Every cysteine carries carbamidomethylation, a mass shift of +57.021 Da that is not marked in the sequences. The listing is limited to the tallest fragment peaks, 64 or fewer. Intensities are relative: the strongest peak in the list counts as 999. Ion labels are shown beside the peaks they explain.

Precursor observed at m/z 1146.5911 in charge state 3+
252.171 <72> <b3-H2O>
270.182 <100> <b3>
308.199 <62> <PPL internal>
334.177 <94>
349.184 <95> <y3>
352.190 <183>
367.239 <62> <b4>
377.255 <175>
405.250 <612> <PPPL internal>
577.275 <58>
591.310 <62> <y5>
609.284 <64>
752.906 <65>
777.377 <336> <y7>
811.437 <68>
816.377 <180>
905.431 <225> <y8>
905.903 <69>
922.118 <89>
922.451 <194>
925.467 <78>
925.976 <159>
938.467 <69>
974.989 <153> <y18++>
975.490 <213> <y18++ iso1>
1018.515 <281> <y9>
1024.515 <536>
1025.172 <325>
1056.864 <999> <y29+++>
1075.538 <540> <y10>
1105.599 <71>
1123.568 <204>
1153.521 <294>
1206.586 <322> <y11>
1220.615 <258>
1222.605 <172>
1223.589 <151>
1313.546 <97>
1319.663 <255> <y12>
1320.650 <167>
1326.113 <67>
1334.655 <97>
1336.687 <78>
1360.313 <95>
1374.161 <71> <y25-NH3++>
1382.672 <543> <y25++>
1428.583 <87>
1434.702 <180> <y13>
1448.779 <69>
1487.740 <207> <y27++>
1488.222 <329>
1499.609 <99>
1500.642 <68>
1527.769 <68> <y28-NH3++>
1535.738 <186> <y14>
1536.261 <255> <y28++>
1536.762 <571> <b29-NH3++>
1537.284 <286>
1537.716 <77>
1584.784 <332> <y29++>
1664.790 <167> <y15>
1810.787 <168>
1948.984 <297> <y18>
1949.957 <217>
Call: AVVPPPLPPETLYDGKVETDLMGLQGEELSSR, probability 99%
Calculated monoisotopic mass: 3436.7436 Da
Bonds covered: 16 of 31
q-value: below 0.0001
From protein: Cyclic nucleotide-binding domain protein (MXAN_2521, Q1D9D3)
Observed mass: 3436.751 Da

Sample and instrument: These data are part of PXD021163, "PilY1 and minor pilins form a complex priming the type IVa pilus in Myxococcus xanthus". The sample derives from Myxococcus xanthus DK 1622. Sample details: strain: DK1622 derivative. Proteolytic enzyme: trypsin. Mass spectrometer used: Q Exactive.